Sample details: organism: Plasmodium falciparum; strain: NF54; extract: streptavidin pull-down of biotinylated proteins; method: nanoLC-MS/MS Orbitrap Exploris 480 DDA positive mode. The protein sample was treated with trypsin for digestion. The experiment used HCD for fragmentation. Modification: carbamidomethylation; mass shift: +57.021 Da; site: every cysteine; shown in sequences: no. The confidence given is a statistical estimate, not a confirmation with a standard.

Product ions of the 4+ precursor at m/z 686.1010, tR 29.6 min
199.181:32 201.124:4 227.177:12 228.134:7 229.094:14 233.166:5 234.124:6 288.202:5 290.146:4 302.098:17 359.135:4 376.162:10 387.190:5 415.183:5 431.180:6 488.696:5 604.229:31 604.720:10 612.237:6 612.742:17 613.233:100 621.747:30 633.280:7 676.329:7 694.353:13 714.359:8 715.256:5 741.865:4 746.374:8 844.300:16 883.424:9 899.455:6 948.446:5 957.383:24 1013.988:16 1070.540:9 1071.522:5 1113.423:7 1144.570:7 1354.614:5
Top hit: ILNNFINDTTLKEENVHIENNEK
Certainty: 0.90
Alternatives: n/a
PTMs: none
Chemical formula: C118H189N33O42
Residues the ladder does not order: N3-F5, N7-D8, T9-L11, E13-V16, E19-K23
Labelled peaks:
- a2+, 199.181
- b2+, 227.177
- int NNF, 376.162
- int KEE, 387.190
- y5+, 633.280
- y17+++, 676.329
- y12++, 741.865
- y6+, 746.374
- y7+, 883.424
- y15++, 899.455
- y16-NH3++, 948.446
- y17++, 1013.988
- y18++, 1070.540
- y11+, 1354.614